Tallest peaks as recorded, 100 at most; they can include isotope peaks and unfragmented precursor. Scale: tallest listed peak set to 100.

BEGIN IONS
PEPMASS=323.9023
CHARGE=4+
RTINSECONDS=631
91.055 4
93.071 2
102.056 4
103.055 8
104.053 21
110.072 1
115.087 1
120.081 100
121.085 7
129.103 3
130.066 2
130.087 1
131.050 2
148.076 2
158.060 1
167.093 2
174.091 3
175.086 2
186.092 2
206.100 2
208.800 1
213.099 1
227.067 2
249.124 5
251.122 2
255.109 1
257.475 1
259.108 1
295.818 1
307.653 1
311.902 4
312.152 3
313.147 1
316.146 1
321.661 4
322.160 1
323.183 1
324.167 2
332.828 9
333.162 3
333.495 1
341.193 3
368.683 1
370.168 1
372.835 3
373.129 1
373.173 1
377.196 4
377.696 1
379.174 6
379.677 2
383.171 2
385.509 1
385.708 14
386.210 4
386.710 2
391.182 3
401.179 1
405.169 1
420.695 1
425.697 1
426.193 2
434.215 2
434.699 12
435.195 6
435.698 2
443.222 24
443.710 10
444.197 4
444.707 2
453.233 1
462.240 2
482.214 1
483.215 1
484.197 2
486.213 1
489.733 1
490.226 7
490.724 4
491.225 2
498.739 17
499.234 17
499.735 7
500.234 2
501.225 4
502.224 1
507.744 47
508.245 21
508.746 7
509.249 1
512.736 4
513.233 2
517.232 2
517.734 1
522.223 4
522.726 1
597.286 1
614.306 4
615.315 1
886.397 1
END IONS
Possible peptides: {"MFEDRLC(+57.02)H(+57.02)K": "leaning, 75%", "something else": "doubtful, 25%"}
Matched peaks: 341.193: y2, 501.225: y3, 614.306: y4, 307.653: y4++, 385.708: y5++, 257.475: y5+++, 443.222: y6++, 295.818: y6+++, 507.744: y7++, 129.103: y1-H2O, 130.087: y1-NH3, 323.183: y2-H2O, 483.215: y3-H2O, 484.197: y3-NH3, 597.286: y4-NH3, 377.196: y5-NH3++, 434.215: y6-H2O++, 498.739: y7-H2O++, 499.234: y7-NH3++, 251.122: a2, 383.171: internal EDR-H2O, 401.179: internal EDR, 102.056: imm. E, 104.053: imm. M, 110.072: imm. H, 120.081: imm. F, 121.085: imm. F isotope, 377.696: y5-NH3++ isotope, 386.210: y5++ isotope, 386.710: y5++ 2nd isotope, 499.735: y7-NH3++ isotope, 500.234: y7-NH3++ 2nd isotope, 502.224: y3 isotope, 508.245: y7++ isotope, 508.746: y7++ 2nd isotope, 509.249: y7++ 3rd isotope, 615.315: y4 isotope

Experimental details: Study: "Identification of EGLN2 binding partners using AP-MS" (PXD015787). Species sampled: Homo sapiens. Sample conditions: material: cell lysate GST pull-down; extract: GST affinity purification, tryptic peptides. The protease used was trypsin. MS instrument: Q Exactive | fragmentation: HCD.